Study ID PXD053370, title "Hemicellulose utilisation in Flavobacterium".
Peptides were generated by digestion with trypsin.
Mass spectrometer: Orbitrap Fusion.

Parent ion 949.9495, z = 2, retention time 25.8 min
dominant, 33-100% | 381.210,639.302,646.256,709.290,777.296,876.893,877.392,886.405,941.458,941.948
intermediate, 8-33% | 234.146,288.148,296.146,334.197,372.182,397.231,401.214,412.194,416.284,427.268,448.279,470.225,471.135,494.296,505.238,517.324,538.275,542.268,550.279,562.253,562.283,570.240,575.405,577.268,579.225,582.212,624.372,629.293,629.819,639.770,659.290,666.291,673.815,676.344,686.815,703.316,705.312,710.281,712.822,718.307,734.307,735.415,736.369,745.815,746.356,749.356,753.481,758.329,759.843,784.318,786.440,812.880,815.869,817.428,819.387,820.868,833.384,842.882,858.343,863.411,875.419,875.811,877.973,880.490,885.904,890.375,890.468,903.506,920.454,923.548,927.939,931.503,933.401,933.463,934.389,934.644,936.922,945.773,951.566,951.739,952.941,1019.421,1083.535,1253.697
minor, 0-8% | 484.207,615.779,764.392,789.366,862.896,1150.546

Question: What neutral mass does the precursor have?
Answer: Take the m/z, subtract 1.00728, multiply what remains by 2, and you get 1897.884 Da.

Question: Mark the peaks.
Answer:
234.146	y2
381.210	y3
494.296	y4
288.148	b2
646.256	b5
777.296	b6
890.375	b7
1019.421	b8
703.316	b11 2+
759.843	b12 2+
833.384	b13 2+
876.893	b14 2+
875.419	y14-H2O 2+
877.392	b14 2+ M+1

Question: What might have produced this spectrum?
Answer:
- MRENDMLEKEEIFSK | 99%

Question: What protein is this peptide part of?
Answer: DNA-binding protein (BB050_00445, A0AAC9CWY9, Flavobacterium anhuiense), residues 6 to 20; the same sequence is also encoded elsewhere (other genes: 1).

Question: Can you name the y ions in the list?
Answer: y2, y3 and y4.

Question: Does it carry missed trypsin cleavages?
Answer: No cut occurred after R2 and K9, so the count is 2.

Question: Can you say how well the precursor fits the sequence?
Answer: Against the calculated m/z of 949.9530, the error is -3.7 ppm.